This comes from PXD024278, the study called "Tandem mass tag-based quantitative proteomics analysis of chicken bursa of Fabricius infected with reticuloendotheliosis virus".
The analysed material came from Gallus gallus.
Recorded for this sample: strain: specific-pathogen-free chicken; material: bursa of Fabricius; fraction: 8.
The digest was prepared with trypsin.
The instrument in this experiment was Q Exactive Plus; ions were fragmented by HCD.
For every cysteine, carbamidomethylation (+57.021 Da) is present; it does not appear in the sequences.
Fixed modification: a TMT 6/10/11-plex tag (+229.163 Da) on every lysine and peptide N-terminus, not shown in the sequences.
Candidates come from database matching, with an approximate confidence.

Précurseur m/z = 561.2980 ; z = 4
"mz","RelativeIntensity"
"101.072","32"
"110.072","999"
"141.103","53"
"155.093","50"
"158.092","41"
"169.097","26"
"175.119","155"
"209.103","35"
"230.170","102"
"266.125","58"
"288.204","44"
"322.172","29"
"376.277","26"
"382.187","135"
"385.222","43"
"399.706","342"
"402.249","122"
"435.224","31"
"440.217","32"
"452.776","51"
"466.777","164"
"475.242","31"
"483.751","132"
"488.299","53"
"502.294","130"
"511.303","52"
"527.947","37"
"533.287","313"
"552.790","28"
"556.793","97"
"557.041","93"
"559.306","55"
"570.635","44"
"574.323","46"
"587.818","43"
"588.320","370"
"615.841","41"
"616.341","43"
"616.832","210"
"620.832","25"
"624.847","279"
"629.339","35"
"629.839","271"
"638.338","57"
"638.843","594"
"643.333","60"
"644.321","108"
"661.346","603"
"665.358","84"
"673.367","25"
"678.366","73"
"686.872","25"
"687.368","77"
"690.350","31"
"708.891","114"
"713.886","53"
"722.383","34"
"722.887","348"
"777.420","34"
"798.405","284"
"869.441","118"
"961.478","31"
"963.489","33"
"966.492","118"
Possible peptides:
- SKEEAN(+0.98)GTPAHQMNLR 90%
Error: +2.3 ppm | Backbone bonds with an ion: 12 of 15 | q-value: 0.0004 | Source protein: FERM domain containing kindlin 2 (FERMT2, A0A1D5PU09) | Taxon: Gallus gallus | Order taken from the database: K2-E4, N6-G7
What each peak is: 175.119 y1 | 288.204 y2 | 402.249 y3 | 533.287 y4 | 661.346 y5 | 798.405 y6 | 399.706 y6^2+ | 869.441 y7 | 435.224 y7^2+ | 966.492 y8 | 483.751 y8^2+ | 963.489 y15^2+ | 466.777 b4^2+ | 502.294 b5^2+ | 588.320 b7^2+ | 638.843 b8^2+ | 687.368 b9^2+ | 722.887 b10^2+ | 527.947 b11^3+ | 570.635 b12^3+ | 158.092 y1-17 | 385.222 y3-17 | 644.321 y5-17 | 475.242 y8-17^2+ | 629.839 b8-18^2+ | 678.366 b9-18^2+ | 713.886 b10-18^2+ | 556.793 precursor-18^4+ | 557.041 precursor-17^4+ | 141.103 PA-28 internal | 169.097 PA internal | 209.103 AH internal | 266.125 HQ internal | 101.072 imm. Q | 110.072 imm. H | 230.170 intact tag